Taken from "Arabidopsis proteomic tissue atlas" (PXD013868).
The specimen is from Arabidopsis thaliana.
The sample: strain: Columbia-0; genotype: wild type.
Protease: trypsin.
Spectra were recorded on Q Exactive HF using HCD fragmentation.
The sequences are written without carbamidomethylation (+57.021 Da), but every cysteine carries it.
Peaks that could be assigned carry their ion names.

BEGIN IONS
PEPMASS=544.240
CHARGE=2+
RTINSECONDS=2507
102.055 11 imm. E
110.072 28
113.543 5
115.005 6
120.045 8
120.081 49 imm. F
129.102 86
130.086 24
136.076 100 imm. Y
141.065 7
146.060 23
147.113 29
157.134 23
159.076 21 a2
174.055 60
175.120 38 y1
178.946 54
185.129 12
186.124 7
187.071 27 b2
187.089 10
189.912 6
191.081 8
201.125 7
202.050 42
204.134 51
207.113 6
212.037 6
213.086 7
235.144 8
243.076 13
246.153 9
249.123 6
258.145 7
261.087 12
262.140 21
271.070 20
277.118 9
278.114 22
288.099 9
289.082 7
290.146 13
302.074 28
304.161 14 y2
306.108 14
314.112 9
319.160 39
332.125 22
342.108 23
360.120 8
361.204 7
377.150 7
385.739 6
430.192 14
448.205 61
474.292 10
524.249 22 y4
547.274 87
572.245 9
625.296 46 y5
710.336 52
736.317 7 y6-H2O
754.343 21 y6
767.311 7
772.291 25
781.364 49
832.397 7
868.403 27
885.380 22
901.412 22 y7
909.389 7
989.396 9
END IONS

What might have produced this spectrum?
GEFETGYER [0.99]

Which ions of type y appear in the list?
y1, y2, y4, y5, y6 and y7.